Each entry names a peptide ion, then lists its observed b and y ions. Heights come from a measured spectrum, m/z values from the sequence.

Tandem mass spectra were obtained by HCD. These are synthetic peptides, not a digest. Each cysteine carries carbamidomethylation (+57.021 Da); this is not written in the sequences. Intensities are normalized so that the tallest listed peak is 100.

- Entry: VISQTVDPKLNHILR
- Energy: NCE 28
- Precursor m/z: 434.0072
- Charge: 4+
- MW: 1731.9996
m/z	norm. int.	annotation
175.119	4	y1
213.160	10	b2
269.677	2	y4++
288.203	5	y2
330.878	25	y8+++
383.240	3	y6++
401.287	4	y3
435.926	1	y11+++
447.288	7	y7++
495.814	100	y8++
507.623	2	y13+++
529.298	2	b5
538.346	3	y4
545.318	1	y14+++
553.327	12	y9++
602.862	9	y10++
652.389	5	y5
653.385	42	y11++
717.415	2	y12++
760.931	5	y13++
765.473	7	y6
990.621	4	y8
1105.648	2	y9

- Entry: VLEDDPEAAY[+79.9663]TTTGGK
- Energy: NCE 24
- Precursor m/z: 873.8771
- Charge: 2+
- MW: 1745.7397
m/z	norm. int.	annotation
147.113	5	y1
213.160	30	b2
261.156	11	y3
342.202	19	b3
362.203	6	y4
457.229	12	b4
564.299	11	y6
572.256	46	b5
588.253	53	y11++
645.766	5	y12++
767.801	32	y14++
798.352	5	b7
807.328	27	y7
824.343	27	y15++
869.389	12	b8
878.366	37	y8
949.403	30	y9
1175.498	100	y11
1290.525	20	y12
1405.552	25	y13
1534.594	6	y14

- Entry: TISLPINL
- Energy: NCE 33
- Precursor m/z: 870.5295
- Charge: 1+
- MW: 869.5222
m/z	norm. int.	annotation
215.139	23	b2
246.145	48	y2
302.171	24	b3
359.229	7	y3
415.255	4	b4
456.282	100	y4
569.366	7	y5

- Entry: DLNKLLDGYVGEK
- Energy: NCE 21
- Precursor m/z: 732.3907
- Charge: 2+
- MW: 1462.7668
m/z	norm. int.	annotation
147.113	10	y1
229.118	12	b2
333.177	29	y3
343.161	13	b3
471.256	24	b4
561.314	11	y10++
584.340	39	b5
618.335	45	y11++
652.330	100	y6
674.877	46	y12++
697.424	26	b6
767.357	39	y7
812.451	82	b7
880.441	72	y8
993.525	80	y9
1121.620	23	y10
1131.604	10	b10
1317.668	13	b12

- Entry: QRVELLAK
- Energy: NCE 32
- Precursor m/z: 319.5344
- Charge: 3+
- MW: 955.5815
m/z	norm. int.	annotation
147.113	81	y1
218.150	100	y2
285.167	27	b2
331.234	36	y3
384.235	7	b3
444.318	7	y4
513.278	47	b4
626.362	11	b5

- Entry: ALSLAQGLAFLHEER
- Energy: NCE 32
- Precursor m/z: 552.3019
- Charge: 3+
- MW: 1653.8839
m/z	norm. int.	annotation
175.119	17	y1
185.128	88	b2
272.160	56	b3
285.635	10	y4++
304.162	32	y2
342.177	5	y5++
385.245	4	b4
415.711	16	y6++
433.204	28	y3
451.230	19	y7++
456.282	3	b5
507.772	12	y8++
536.283	63	y9++
570.263	76	y4
600.312	34	y10++
635.831	99	y11++
641.362	4	b7
683.347	57	y5
692.373	19	y12++
735.889	55	y13++
740.893	4	b14++
792.431	2	y14++
830.416	76	y6
901.453	100	y7
1014.537	24	y8
1071.558	92	y9
1199.617	19	y10
1270.654	14	y11

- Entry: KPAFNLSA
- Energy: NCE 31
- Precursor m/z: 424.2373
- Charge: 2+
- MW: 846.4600
m/z	norm. int.	annotation
177.087	84	y2
226.155	8	b2
279.655	5	b5++
297.192	12	b3
379.713	3	b7++
444.261	21	b4
558.303	100	b5
671.388	84	b6
758.420	10	b7

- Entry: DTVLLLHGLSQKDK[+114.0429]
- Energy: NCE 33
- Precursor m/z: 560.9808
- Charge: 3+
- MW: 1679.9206
m/z	norm. int.	annotation
217.082	50	b2
261.156	19	y1
316.150	17	b3
376.183	19	y2
429.234	8	b4
504.278	17	y3
513.770	91	y8++
542.318	6	b5
570.312	37	y9++
626.854	49	y10++
632.336	6	y4
683.396	100	y11++
719.368	26	y5
732.930	60	y12++
783.454	2	y13++
832.452	15	y6
849.483	2	b8
889.474	49	y7
1026.533	23	y8
1139.617	6	y9
1252.701	2	y10

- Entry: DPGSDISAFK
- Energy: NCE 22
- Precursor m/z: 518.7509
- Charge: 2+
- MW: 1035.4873
m/z	norm. int.	annotation
147.113	10	y1
213.087	36	b2
270.108	16	b3
294.181	9	y2
357.140	17	b4
365.218	5	y3
412.711	4	y8++
452.250	23	y4
461.237	100	y9++
472.167	8	b5
565.334	17	y5
585.251	8	b6
672.284	3	b7
680.361	30	y6
743.321	4	b8
767.393	24	y7
824.415	69	y8
890.389	6	b9
921.468	1	y9

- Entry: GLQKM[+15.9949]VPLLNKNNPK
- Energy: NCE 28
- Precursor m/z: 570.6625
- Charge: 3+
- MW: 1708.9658
m/z	norm. int.	annotation
147.113	36	y1
171.113	29	b2
244.166	36	y2
299.171	14	b3
337.189	7	b6++
357.698	21	y6++
358.208	7	y3
385.715	43	b7++
414.240	29	y7++
442.257	14	b8++
472.251	29	y4
498.799	7	b9++
519.309	64	y9++
568.843	14	y10++
574.302	21	b5
600.346	36	y5
642.361	36	y11++
673.370	64	b6
706.408	57	y12++
714.389	100	y6
733.911	14	b13++
770.423	36	b7
827.473	57	y7
883.507	36	b8
940.557	14	y8
1037.610	21	y9